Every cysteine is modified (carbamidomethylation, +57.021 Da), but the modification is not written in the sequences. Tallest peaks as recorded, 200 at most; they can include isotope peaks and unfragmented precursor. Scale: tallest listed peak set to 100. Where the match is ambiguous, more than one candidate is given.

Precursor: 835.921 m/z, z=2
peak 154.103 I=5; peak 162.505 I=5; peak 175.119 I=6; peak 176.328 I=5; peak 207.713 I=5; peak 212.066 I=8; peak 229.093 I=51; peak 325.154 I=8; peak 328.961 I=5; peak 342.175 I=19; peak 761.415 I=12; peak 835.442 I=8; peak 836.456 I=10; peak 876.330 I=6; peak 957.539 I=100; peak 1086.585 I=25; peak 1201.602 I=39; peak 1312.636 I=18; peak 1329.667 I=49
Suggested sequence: NNIQDEPVTSVDALR (secure, 99%)
Molecular formula: C69H115N21O27 | Calculated monoisotopic mass: 1669.8271 Da | Share of listed intensity explained: 88% | Protein: Nesprin-1-like isoform X1 (LOC113497210, A0A7E5VVT2) | Protein positions: 7204-7218 | Taxon: Trichoplusia ni | Observed mass: 1669.827 Da | Residues the ladder does not order: P7-V8, T9-L14
Identified fragments:
175.12 → y1
761.42 → y7
957.54 → y9
1086.59 → y10
1201.60 → y11
1329.67 → y12
229.09 → b2
342.18 → b3
1312.64 → y12-NH3
212.07 → b2-NH3
325.15 → b3-NH3

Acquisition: Species in the dataset: Spodoptera frugiperda and Trichoplusia ni. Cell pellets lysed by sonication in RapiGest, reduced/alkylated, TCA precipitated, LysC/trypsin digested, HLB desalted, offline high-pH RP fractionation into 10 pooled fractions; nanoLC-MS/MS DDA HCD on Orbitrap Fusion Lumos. Experimental condition: strain: High Five; material: cells; extract: tryptic peptides, high pH reversed-phase prefractionated; method: MaxQuant Andromeda peak list, HCD FTMS. The proteins underwent trypsin digestion. Fragment peaks have been charge-reduced to 1+ wherever their charge could be determined.